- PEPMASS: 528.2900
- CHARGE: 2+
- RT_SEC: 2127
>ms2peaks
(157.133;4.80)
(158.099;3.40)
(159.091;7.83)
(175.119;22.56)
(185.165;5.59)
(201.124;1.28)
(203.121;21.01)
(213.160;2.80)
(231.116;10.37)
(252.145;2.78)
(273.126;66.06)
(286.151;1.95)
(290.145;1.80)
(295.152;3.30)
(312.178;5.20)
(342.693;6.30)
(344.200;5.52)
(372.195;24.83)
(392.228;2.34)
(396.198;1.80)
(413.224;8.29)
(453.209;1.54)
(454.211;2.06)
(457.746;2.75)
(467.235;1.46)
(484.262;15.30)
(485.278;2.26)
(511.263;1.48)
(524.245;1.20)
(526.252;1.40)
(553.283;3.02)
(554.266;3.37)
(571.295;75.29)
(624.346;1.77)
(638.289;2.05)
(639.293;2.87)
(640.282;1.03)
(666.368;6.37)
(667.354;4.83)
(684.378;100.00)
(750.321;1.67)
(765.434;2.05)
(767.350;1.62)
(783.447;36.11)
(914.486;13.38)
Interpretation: [+42.0106]-VMVLSATHR
Reliability: 99%
Chemical formula: C45H78N14O13S
Calculated mass: 1054.5593 Da
Explained intensity: 92%
Bond coverage: 8 of 8
Order taken from the database: none
Fragment matches:
- y1, 175.12
- internal-VL-CO, 185.17
- internal-LS, 201.12
- internal-MV-CO, 203.12
- internal-VL, 213.16
- internal-MV, 231.12
- b2, 273.13
- y5++, 286.15
- y2-NH3, 295.15
- y2, 312.18
- y6++, 342.69
- a3, 344.20
- b3, 372.20
- y7++, 392.23
- y3-NH3, 396.20
- y3, 413.22
- y8++, 457.75
- y4-NH3, 467.24
- y4, 484.26
- b4, 485.28
- y5-H2O, 553.28
- y5-NH3, 554.27
- y5, 571.30
- y6-H2O, 666.37
- y6-NH3, 667.35
- y6, 684.38
- y7-H2O, 765.43
- y7, 783.45
- y8, 914.49

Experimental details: The sample derives from Homo sapiens. Ion dissociation was performed by HCD.